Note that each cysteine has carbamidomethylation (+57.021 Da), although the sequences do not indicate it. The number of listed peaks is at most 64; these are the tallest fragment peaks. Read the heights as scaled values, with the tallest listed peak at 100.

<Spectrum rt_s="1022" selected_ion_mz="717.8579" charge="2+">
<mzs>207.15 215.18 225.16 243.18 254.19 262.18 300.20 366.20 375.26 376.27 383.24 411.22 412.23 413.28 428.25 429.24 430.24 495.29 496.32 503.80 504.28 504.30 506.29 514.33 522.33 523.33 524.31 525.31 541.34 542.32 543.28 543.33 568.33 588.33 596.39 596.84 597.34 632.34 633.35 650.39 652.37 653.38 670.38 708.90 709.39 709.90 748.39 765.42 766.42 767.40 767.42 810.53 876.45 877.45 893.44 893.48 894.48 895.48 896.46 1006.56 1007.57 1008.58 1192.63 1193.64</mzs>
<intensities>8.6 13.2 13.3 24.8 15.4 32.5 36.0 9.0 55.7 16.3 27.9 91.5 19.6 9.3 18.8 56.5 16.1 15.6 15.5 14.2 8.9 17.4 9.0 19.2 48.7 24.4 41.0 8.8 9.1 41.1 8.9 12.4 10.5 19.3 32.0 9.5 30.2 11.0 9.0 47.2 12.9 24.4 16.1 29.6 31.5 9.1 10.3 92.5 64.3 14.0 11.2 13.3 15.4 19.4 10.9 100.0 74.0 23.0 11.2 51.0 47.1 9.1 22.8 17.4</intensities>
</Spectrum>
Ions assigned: 215.18: a2; 225.16: b2-H2O; 243.18: b2; 262.18: y2; 300.20: b3; 375.26: y3; 376.27: y3 isotope; 383.24: y6 2+; 411.22: b4-H2O; 412.23: b4-H2O isotope; 429.24: b4; 430.24: b4 isotope; 503.80: y8 2+; 514.33: a5; 522.33: y4; 524.31: b5-H2O; 525.31: b5-H2O isotope; 542.32: b5; 543.28: b5 isotope; 568.33: y9 2+; 596.84: y10 2+; 632.34: y5-H2O; 650.39: y5; 652.37: b6-H2O; 653.38: b6-NH3 or y11 2+; 670.38: b6; 708.90: prec-H2O 2+; 748.39: y6-NH3; 765.42: y6; 876.45: y7-NH3; 893.48: y7; 1006.56: y8; 1192.63: y10; 1193.64: y10 isotope
Leading candidate: ELGELQDQFIDK
Certainty: high, 99%
PTMs: none
Calculated monoisotopic mass: 1433.7038 Da
Share of listed intensity explained: 64%
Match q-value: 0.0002
Protein: Sphingolipid long chain base-responsive protein LSP1 (LSP1, Q12230)
Species: Saccharomyces cerevisiae
Observed mass: 1433.701 Da
Residues the ladder does not order: E1-L2, D11-K12

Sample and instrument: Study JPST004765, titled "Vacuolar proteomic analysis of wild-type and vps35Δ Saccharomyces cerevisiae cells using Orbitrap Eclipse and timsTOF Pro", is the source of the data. Sample: Saccharomyces cerevisiae. Label-free proteomics of vacuoles isolated from wild-type and vps35Δ (retromer-deficient) Saccharomyces cerevisiae BY4741 cells harvested at stationary phase. The aim is to identify retromer cargoes that accumulate on vacuoles when retromer fails and that promote vacuolar membrane curvature linked to lipid droplet degradation. Experimental condition: strain: BY4741; material: isolated vacuoles; genotype: wild type; time: stationary phase. The digestion used trypsin. Low-resolution MS/MS; allow 0.5 m/z on fragment masses.